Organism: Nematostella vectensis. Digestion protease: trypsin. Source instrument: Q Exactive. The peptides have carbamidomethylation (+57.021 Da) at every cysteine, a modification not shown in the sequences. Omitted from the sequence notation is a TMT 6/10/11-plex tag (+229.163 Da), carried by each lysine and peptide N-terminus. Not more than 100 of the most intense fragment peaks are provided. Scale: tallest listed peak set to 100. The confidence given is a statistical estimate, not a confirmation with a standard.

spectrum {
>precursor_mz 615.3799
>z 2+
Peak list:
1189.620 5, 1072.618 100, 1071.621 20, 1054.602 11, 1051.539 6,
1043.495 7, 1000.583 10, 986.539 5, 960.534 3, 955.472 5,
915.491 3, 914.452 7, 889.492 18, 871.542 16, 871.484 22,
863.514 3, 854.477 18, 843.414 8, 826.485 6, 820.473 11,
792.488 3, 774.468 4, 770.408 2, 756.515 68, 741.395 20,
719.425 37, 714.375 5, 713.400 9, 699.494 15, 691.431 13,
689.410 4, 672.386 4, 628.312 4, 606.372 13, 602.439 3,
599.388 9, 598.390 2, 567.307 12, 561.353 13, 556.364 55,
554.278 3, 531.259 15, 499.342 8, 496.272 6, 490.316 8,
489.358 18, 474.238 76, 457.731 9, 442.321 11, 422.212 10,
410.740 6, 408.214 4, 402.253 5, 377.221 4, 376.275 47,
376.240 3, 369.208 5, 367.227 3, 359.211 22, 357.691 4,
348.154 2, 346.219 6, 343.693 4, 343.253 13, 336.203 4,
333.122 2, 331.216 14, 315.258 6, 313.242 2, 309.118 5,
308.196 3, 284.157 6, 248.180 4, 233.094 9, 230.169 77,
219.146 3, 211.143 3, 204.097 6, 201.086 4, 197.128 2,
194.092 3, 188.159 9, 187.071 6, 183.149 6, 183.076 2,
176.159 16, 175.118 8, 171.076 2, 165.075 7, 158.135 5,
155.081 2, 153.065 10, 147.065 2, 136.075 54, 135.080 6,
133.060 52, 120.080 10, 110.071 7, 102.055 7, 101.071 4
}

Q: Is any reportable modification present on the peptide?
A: No, nothing to report.

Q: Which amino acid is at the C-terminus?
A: Lysine, K.

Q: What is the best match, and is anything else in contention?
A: {"EDGPLLK": "very high, 99%"}

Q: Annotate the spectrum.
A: [(230.169, "intact tag"), (474.238, "b2"), (756.515, "y5"), (376.275, "y1"), (359.211, "b1"), (741.395, "b5"), (854.477, "b6"), (489.358, "y2"), (871.542, "y6"), (531.259, "b3"), (699.494, "y4"), (331.216, "a1"), (606.372, "parent-H2O++"), (713.400, "a5"), (102.055, "immonium E"), (826.485, "a6"), (628.312, "b4"), (602.439, "y3")]

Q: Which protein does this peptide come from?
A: Glycerol-3-phosphate dehydrogenase [NAD(+)] (NEMVEDRAFT_v1g211642, A7SFV6), residues 177 to 183.